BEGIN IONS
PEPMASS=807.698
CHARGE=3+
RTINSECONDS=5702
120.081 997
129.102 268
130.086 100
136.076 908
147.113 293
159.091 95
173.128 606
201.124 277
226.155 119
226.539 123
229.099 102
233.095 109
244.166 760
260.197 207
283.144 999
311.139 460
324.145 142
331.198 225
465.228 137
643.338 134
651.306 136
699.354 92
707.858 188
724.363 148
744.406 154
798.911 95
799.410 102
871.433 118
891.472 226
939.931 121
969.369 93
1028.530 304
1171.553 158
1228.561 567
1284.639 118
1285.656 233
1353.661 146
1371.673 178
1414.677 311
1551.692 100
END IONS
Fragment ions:
  120.081 immonium F
  129.102 y1-H2O
  130.086 y1-NH3
  136.076 immonium Y
  147.113 y1
  159.091 immonium W
  229.099 PM internal
  233.095 MT internal
  260.197 y2
  283.144 a2
  311.139 b2
  324.145 HW internal
  465.228 PMVH internal
  651.306 PMVHW internal
  939.931 y15^2
  1228.561 y10
  1551.692 y12
Call: FYMTPMVHWPETMMTYDIK
Chance of being right: 90%
Molecular formula: C112H161N23O29S4
Matched intensity: 54%
Protein's organism: Fervidobacterium pennivorans
Neutral mass: 2420.072 Da
Residues the ladder does not order: F1-Y2, M3-T4, P5-V7, H8-W9, P10-D17

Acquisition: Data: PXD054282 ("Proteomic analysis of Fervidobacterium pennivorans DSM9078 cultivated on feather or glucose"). The sample was taken from Fervidobacterium pennivorans DSM 9078. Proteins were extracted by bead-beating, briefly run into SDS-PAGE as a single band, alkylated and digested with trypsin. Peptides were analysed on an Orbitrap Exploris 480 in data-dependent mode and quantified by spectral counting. The peptides result from digestion with trypsin. Instrument used: Orbitrap Exploris 480.